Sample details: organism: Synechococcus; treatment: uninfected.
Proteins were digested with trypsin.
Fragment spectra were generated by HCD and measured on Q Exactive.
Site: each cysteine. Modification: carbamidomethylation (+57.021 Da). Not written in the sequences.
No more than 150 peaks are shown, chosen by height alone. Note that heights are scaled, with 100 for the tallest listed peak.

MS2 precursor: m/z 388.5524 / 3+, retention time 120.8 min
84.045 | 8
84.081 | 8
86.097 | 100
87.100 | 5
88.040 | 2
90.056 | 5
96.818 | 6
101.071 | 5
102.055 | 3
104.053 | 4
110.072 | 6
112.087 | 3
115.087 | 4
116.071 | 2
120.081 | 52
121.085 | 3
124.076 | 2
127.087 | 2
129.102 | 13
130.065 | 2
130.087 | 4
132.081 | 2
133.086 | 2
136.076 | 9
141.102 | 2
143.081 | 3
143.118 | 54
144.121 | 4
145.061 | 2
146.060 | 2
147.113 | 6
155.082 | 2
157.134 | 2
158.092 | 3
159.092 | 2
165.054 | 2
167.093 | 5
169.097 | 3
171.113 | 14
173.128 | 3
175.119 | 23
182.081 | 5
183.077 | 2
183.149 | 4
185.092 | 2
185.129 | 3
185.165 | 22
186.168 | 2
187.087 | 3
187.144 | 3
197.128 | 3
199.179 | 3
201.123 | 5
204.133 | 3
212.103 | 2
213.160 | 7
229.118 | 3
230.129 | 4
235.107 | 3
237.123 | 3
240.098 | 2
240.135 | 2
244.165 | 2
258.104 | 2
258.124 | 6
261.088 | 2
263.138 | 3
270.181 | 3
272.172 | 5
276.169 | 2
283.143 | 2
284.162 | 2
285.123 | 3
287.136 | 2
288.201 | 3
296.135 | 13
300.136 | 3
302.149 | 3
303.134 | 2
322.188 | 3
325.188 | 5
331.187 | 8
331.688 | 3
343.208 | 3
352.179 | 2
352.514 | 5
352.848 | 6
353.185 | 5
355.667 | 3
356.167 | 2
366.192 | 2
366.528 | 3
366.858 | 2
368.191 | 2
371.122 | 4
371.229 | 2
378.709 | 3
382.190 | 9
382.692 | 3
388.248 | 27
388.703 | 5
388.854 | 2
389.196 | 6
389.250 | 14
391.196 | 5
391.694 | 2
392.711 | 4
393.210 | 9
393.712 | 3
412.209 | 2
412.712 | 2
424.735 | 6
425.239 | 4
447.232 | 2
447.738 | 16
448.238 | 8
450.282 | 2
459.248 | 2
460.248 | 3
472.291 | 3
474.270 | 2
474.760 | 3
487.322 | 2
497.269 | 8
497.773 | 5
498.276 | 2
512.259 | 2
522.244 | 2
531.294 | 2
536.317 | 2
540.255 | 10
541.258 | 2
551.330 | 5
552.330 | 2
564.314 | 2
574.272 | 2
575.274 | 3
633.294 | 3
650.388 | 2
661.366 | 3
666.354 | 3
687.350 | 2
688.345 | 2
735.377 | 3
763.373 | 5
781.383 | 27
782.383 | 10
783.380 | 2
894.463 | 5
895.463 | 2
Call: GLVLS[Formyl]DTFKR, 0.90
Modified residues: formylation on S5 | Molecular formula: C52H86N14O16 | Mass error: +0.6 ppm | Matched intensity: 51% | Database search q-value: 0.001 | Order taken from the database: G1-L2, F8-K9
Annotated peaks: [(175.119, "y1"), (450.282, "y3"), (551.330, "y4"), (276.169, "y4++"), (666.354, "y5"), (781.383, "y6"), (391.196, "y6++"), (894.463, "y7"), (447.738, "y7++"), (497.269, "y8++"), (171.113, "b2"), (270.181, "b3"), (158.092, "y1-NH3"), (763.373, "y6-H2O"), (382.190, "y6-H2O++"), (143.118, "a2"), (185.165, "internal-LV-CO"), (201.123, "internal-LS[Formyl]-CO"), (213.160, "internal-LV"), (229.118, "internal-LS[Formyl]"), (84.081, "imm K-NH3"), (86.097, "imm L/I"), (88.040, "imm D"), (112.087, "imm R-NH3"), (120.081, "imm F"), (87.100, "imm L/I M+1"), (121.085, "imm F M+1"), (144.121, "a2 M+1"), (186.168, "internal-LV-CO M+1"), (382.692, "y6-H2O++ M+1"), (391.694, "y6++ M+1"), (448.238, "y7++ M+1"), (497.773, "y8++ M+1"), (498.276, "y8++ M+2"), (552.330, "y4 M+1"), (782.383, "y6 M+1"), (783.380, "y6 M+2"), (895.463, "y7 M+1")]